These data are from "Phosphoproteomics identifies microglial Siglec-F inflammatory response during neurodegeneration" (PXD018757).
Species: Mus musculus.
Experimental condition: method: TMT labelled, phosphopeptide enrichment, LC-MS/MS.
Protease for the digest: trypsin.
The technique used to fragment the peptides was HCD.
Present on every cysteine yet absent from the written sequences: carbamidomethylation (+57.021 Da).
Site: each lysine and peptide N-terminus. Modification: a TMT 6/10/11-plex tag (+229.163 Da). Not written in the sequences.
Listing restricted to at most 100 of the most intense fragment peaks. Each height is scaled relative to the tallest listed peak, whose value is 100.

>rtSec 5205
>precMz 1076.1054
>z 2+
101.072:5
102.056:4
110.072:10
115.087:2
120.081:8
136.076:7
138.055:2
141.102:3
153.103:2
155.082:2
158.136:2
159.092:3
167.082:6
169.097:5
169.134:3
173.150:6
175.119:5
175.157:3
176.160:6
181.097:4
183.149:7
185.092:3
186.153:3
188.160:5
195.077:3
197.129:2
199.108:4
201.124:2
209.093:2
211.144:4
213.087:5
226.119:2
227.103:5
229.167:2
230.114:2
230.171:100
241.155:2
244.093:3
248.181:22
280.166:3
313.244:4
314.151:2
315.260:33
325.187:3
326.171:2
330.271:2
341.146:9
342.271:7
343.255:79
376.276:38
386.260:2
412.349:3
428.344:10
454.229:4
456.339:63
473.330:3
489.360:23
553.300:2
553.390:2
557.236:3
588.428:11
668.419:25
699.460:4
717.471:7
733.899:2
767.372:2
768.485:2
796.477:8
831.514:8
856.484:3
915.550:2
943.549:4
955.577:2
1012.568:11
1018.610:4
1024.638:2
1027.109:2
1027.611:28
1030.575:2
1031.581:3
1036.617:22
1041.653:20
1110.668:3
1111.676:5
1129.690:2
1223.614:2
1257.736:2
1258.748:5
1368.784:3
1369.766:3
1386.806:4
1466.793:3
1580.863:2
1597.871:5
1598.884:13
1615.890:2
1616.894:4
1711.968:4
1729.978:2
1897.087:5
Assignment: ILPDQFS[Phospho]PLNEVLK
P(correct): 99%
Elemental formula: C91[13C]8H162N19[15N]2O29P
Calculated mass: 2150.1794 Da
Mass error: +7.8 ppm
Matched intensity: 65%
Cleavages seen: 12 of 13
Precursor neutral mass: 2150.196 Da
Marked peaks: 101.072 immonium Q | 102.056 immonium E | 120.081 immonium F | 183.149 internal LP-28 | 185.092 internal PD-28 | 211.144 internal LP | 213.087 internal PD | 230.171 whole tag | 244.093 internal DQ | 315.260 a1 | 325.187 internal PLN | 326.171 internal LPD | 341.146 internal PDQ | 343.255 b1 | 376.276 y1 | 428.344 a2 | 454.229 internal LPDQ | 456.339 b2 | 489.360 y2 | 553.300 internal PLNEV | 553.390 b3 | 588.428 y3 | 668.419 b4 | 699.460 y4-18 | 717.471 y4 | 768.485 a5 | 796.477 b5 | 831.514 y5 | 915.550 a6 | 943.549 b6 | 1012.568 b7-98 | 1027.109 parent-98(2+) | 1041.653 y7 | 1110.668 y8-98 | 1257.736 y9-98 | 1597.871 y12-98